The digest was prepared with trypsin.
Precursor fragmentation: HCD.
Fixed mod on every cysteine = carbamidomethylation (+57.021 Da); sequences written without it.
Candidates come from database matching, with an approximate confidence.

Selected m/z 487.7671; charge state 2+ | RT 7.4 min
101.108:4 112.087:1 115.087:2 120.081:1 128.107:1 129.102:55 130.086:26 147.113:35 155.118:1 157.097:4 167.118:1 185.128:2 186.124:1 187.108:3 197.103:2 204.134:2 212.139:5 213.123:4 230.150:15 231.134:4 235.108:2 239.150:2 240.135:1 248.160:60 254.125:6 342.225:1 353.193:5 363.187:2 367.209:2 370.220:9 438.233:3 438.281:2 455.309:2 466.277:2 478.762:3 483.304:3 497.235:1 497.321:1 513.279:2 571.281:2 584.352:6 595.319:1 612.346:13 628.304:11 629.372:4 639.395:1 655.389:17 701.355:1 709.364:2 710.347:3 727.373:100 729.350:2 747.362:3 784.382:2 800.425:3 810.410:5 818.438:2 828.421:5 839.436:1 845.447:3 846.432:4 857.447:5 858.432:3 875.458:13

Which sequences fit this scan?
VGGRLEDTK, probability 99%

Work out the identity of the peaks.
147.11 y1 | 248.16 y2 | 363.19 y3 | 818.44 y7 | 875.46 y8 | 438.23 y8(2+) | 157.10 b2 | 370.22 b4 | 483.30 b5 | 612.35 b6 | 727.37 b7 | 828.42 b8 | 130.09 y1-NH3 | 230.15 y2-H2O | 231.13 y2-NH3 | 800.43 y7-H2O | 857.45 y8-H2O | 858.43 y8-NH3 | 353.19 b4-NH3 | 466.28 b5-NH3 | 595.32 b6-NH3 | 709.36 b7-H2O | 710.35 b7-NH3 | 810.41 b8-H2O | 129.10 a2 | 186.12 a3 | 342.23 a4 | 455.31 a5 | 584.35 a6 | 478.76 parent-H2O(2+) | 101.11 imm(K) | 112.09 imm(R-NH3)

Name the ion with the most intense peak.
Peak m/z 727.373 -> b7: the first 7 residues (VGGRLED), charge 1+.